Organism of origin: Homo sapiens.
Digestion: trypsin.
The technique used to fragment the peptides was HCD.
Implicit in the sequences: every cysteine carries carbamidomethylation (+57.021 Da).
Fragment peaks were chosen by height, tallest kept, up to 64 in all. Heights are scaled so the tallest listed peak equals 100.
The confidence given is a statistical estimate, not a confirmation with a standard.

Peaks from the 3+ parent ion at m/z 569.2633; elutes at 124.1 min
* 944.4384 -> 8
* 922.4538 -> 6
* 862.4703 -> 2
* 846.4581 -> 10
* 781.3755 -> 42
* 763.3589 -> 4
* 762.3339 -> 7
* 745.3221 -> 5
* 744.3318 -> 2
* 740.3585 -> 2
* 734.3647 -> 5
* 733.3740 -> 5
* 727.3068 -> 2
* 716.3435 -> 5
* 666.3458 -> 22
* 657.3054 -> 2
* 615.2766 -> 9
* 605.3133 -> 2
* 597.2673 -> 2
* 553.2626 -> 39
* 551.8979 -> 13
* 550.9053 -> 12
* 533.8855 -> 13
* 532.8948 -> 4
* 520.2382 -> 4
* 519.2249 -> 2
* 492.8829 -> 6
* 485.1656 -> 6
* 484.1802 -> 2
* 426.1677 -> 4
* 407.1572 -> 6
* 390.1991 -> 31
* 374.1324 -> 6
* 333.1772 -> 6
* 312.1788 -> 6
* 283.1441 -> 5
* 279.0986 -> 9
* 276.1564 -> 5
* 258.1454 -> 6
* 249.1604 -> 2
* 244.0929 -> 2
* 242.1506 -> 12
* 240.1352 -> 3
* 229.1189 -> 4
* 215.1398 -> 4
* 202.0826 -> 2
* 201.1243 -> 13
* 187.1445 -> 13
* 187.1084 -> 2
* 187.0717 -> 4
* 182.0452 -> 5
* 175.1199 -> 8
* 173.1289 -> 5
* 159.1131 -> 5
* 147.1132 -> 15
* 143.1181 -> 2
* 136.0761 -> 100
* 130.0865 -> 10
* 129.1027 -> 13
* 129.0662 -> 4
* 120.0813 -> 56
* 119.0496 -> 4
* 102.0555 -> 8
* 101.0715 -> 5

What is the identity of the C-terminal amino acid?
K = lysine.

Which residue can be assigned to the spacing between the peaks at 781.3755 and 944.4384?
The gap amounts to 163.0629; the matching residue is tyrosine (Y) at residue mass 163.0633.

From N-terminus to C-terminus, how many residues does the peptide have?
Residue count: 15.

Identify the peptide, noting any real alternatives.
IQNSGDFYDLYGGEK
Match confidence: confident, 99%

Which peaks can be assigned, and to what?
147.1132 y1; 276.1564 y2; 333.1772 y3; 390.1991 y4; 553.2626 y5; 666.3458 y6; 781.3755 y7; 944.4384 y8; 242.1506 b2; 615.2766 b6; 129.1027 y1-H2O; 130.0865 y1-NH3; 258.1454 y2-H2O; 763.3589 y7-H2O; 597.2673 b6-H2O; 744.3318 b7-H2O; 745.3221 b7-NH3; 187.0717 internal GE; 201.1243 internal DL-CO; 202.0826 internal NS; 229.1189 internal DL; 244.0929 internal GGE; 279.0986 internal YD; 374.1324 internal NSGD; 407.1572 internal SGDF; 426.1677 internal DFY; 101.0715 Imm-Q; 102.0555 Imm-E; 120.0813 Imm-F; 136.0761 Imm-Y

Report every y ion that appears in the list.
y1, y2, y3, y4, y5, y6, y7 and y8.

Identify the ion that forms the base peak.
mz=136.0761; ion=Imm-Y; description=the immonium ion of tyrosine